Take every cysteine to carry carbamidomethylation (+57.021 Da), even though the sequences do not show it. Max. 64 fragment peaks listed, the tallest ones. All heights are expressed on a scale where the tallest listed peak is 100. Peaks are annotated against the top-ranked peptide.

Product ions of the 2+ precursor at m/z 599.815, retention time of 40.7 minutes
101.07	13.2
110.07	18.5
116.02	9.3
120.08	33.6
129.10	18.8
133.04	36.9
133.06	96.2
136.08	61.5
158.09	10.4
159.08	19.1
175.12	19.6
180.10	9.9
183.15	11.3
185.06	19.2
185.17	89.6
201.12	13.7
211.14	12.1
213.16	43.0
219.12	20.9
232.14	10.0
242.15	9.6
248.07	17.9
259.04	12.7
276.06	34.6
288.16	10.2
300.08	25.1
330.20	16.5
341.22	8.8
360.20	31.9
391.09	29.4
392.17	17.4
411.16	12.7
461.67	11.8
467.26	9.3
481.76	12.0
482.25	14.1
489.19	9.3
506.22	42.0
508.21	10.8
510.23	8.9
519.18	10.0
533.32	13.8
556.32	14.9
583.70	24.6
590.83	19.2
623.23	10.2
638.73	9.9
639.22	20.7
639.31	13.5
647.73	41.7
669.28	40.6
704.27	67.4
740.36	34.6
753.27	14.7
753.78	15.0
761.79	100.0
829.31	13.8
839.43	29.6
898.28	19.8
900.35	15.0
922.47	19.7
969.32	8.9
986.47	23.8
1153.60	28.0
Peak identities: 110.07: imm. H, 185.17: a2, 213.16: b2, 330.20: y3, 360.20: b3, 411.16: internal-TGDH, 467.26: y4, 639.31: y6, 740.36: y7, 839.43: y8, 922.47: y9-CH4SO, 986.47: y9
Sequence: VIM(+15.99)VTGDHPIT, 99%
Mods: oxidation on M3
Chemical formula: C52H87N13O17S
Monoisotopic mass: 1197.6064 Da
Cleavages seen: 6 of 10
Observed mass: 1197.615 Da
Specificity: one end was not made by the enzyme
Order taken from the database: V1-I2, G6-D7, P9-T11

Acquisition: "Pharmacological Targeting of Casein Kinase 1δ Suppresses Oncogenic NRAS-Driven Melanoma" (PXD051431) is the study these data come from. Sample organism: Homo sapiens. The study asks how oncogenic NRAS Q61 mutants are stabilised in melanoma and identifies CK1δ and the deubiquitinase USP46 as regulators. Tandem affinity purification coupled to mass spectrometry was used to find interactors of FLAG-S-tagged NRAS Q61R and USP46, compared with an empty vector control, in melanoma cells. Conditions of this sample: strain: SK-MEL-103; material: cells; treatment: bait: empty vector (FLAG-S); extract: tandem affinity purification (anti-FLAG then S-protein). For digestion, trypsin was used. Recorded with HCD fragmentation (instrument: Q Exactive).